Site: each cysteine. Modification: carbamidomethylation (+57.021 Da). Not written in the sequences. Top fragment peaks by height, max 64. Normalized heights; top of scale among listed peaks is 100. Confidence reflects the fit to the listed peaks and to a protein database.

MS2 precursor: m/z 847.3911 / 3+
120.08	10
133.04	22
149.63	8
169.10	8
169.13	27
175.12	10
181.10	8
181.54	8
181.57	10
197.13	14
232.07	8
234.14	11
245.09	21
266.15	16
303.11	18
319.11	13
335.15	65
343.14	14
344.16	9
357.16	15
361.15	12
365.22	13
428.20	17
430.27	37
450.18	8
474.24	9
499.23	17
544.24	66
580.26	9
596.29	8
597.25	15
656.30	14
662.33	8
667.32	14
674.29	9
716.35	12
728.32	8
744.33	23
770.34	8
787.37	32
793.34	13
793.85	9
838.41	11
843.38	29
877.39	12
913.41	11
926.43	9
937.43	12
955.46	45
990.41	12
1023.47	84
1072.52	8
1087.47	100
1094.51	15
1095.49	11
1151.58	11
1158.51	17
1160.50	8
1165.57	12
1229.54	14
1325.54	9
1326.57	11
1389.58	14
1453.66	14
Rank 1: LSCIGGQAPAPVCAAPM(ox)VFFDCR
Certainty: 0.99
Mods: oxidation on M17 | Precursor mass error: +1.4 ppm | Explained intensity: 73% | Protein match: Mucin-5AC (MUC5AC, P98088) | Residues: 790-812 | Species: Homo sapiens
Peak identities:
y1 175.12
y2 335.15
y3 450.18
y4 597.25
y5 744.33
y6 843.38
y7 990.41
y8 1087.47
y8^2 544.24
y9 1158.51
y10 1229.54
y11 1389.58
y13^2 793.34
y15^2 877.39
b3 361.15
b4 474.24
b7 716.35
b8 787.37
b10 955.46
b12 1151.58
y8-CH4SO 1023.47
y9-CH4SO 1094.51
b3-H2O 343.14
b8-NH3 770.34
int PV-CO 169.13
int PV 197.13
int CA 232.07
int PM(ox) 245.09
int PAP 266.15
int CAA 303.11
int PM(ox)V 344.16
int PAPV 365.22
int APVC 428.20
int PVCAA 499.23
int PAPVCA 596.29
imm. F 120.08
imm. C(cam) 133.04

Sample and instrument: Species of origin: Homo sapiens. Proteolysis was carried out with trypsin. Instrument: Orbitrap Eclipse (fragmentation by HCD).